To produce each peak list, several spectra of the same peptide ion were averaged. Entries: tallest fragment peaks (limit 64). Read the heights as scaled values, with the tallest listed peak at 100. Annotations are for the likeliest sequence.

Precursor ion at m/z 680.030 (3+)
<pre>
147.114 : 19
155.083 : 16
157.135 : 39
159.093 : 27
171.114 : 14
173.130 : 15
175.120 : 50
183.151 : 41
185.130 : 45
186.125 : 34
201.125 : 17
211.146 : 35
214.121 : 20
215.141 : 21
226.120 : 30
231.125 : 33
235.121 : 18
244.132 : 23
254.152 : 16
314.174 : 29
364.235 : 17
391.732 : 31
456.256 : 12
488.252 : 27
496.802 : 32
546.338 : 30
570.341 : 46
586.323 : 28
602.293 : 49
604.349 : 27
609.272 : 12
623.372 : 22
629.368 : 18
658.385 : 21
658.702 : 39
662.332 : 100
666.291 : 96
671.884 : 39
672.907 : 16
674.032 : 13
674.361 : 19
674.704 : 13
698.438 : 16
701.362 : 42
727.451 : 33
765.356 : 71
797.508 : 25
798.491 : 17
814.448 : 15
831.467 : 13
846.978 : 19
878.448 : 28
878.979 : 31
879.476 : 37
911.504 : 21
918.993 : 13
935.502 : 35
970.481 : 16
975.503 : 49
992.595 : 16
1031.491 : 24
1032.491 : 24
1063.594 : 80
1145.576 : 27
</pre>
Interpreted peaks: 175.120 = y1 +R, 609.272 = y5, 666.291 = y6 +G, 765.356 = y7 +V, 878.448 = y8 +L, 975.503 = y9 +P, 488.252 = y9^2, 878.979 = y16^2, 586.323 = y16^3, 935.502 = b9, 1063.594 = b10 +K, 602.293 = y6-CH4SO, 701.362 = y7-CH4SO, 814.448 = y8-CH4SO, 911.504 = y9-CH4SO, 456.256 = y9-CH4SO^2, 846.978 = y16-CH4SO^2, 155.083 = a2, 254.152 = a3, 658.702 = parent-CH4SO^3, 674.032 = parent-H2O^3, 674.361 = parent-NH3^3, 674.704 = parent-NH3^3 M+1, 879.476 = y16^2 M+1
Interpretation: Q(-17.03)AVPTLRADKPLVGTGM(+15.99)ER (strong, 90%)
PTMs: cyclisation to pyroglutamate on Q1 and oxidation on M17 | Monoisotopic mass: 2037.0677 Da | Intensity explained: 43% | Organism: Escherichia coli | Order not fixed by the main ion series: Q1-V3, P4-D9, T15-E18

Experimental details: Biological source: Escherichia coli. For these spectra the fragmentation method was HCD.